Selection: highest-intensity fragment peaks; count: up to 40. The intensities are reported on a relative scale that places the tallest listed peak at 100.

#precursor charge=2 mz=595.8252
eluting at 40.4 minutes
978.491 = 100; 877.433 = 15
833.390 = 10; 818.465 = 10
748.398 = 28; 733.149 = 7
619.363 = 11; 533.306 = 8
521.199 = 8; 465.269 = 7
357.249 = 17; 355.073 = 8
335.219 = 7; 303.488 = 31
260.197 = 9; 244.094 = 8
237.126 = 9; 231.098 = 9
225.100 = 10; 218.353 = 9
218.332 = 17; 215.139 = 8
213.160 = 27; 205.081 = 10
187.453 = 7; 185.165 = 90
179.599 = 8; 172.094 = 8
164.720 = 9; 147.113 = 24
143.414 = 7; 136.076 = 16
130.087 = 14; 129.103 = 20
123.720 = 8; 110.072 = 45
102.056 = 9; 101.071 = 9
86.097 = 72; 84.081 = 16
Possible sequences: {"VITETNAW[Oxidation]LK": "75%", "something unlisted": "25%"}
Observed mass: 1189.636 Da
Interpreted peaks:
m/z 147.113: y1
m/z 260.197: y2
m/z 533.306: y4
m/z 748.398: y6
m/z 877.433: y7
m/z 978.491: y8
m/z 213.160: b2
m/z 129.103: y1-H2O
m/z 130.087: y1-NH3
m/z 185.165: a2
m/z 215.139: IT internal
m/z 231.098: TE internal
m/z 84.081: immonium K-NH3
m/z 86.097: immonium L/I
m/z 102.056: immonium E

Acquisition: Organism(s): Drosophila melanogaster. Sample conditions: material: cultured cells; medium: Schneider's Drosophila medium; time: 48 h. Enzyme: trypsin. Mass spectrometer Q Exactive HF, fragmentation HCD.